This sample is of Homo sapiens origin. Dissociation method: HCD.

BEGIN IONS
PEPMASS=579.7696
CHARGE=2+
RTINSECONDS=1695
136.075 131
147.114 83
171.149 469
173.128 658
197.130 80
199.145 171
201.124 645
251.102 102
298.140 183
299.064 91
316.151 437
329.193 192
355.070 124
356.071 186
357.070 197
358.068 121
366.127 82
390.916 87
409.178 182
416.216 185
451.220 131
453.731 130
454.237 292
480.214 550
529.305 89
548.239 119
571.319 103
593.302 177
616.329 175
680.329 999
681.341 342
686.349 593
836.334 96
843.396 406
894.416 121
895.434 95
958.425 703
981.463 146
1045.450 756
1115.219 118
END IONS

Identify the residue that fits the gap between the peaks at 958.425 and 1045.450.
Here the gap is 87.025, a match for serine (S) with its residue mass of 87.032.

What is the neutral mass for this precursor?
First m/z − 1.00728, then × 2: 1157.525 Da.

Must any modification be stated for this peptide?
Affirmative: oxidation on M8.

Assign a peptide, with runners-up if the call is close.
  ISDYSIAM(+15.99)DK - 0.99

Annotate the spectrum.
680.329 (y6) | 1045.450 (y9) | 958.425 (y8) | 173.128 (a2) | 201.124 (b2) | 480.214 (y4) | 316.151 (b3) | 843.396 (y7) | 416.216 (y4-64) | 298.140 (b3-18) | 409.178 (y3) | 593.302 (y5) | 616.329 (y6-64) | 981.463 (y9-64) | 136.075 (imm(Y)) | 548.239 (b5-18) | 251.102 (int YS) | 147.114 (y1)

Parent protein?
Gastric inhibitory polypeptide (GIP, P09681), residues 58 to 67.

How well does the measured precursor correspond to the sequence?
Calc. m/z 579.7710, error -2.4 ppm.